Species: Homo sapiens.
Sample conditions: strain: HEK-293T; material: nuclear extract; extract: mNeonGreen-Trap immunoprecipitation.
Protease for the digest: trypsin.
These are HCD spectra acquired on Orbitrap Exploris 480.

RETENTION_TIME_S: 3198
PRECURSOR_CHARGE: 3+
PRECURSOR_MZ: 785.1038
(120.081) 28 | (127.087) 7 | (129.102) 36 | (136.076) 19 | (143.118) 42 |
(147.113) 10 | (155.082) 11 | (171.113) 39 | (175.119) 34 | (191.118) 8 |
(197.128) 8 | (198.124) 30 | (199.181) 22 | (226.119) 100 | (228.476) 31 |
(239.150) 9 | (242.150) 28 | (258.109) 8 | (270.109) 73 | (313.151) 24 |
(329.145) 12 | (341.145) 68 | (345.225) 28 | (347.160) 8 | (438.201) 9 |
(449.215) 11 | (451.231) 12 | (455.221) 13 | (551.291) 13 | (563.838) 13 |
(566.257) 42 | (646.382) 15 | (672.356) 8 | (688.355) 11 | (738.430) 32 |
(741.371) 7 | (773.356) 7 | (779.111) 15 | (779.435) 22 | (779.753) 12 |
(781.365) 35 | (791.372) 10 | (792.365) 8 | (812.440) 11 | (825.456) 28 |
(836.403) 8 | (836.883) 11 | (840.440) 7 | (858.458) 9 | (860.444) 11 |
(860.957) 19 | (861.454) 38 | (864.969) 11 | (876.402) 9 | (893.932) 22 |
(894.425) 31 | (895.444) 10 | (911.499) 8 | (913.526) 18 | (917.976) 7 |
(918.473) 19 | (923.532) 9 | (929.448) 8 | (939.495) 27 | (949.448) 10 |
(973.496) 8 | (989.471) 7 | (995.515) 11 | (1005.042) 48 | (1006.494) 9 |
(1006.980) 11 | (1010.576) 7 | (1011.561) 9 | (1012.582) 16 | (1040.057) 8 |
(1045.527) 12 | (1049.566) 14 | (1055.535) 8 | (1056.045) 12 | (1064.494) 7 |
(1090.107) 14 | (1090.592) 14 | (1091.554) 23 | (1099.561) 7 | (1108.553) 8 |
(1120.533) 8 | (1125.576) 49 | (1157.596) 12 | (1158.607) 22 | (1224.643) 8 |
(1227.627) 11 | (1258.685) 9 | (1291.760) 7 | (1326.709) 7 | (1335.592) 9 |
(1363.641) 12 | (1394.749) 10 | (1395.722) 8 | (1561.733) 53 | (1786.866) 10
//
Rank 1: VRQLQAESVSEVVVNRVDVAR [high]
Modifications: none
Formula: C99H173N33O33
Calculated monoisotopic mass: 2352.2874 Da
Precursor mass error: +0.9 ppm
Share of listed intensity explained: 17%
Backbone bonds with an ion: 8 of 20
Source protein: DNA-directed RNA polymerase, mitochondrial (POLRMT, O00411)
Position in protein: 70-90
Organism: Homo sapiens
Peak annotations: 175.119 (y1 +R), 345.225 (y3 +VA), 563.838 (y10++), 864.969 (y16++), 1049.566 (y19++ +QLQ), 825.456 (b7), 1011.561 (b9 +SV), 1227.627 (b11 +SE), 1326.709 (b12 +V), 1005.042 (b18++), 1090.107 (b20++ +VA), 812.440 (y7-NH3), 911.499 (y8-NH3), 1010.576 (y9-NH3), 239.150 (b2-NH3), 120.081 (b2-NH3++), 779.435 (p-NH3+++)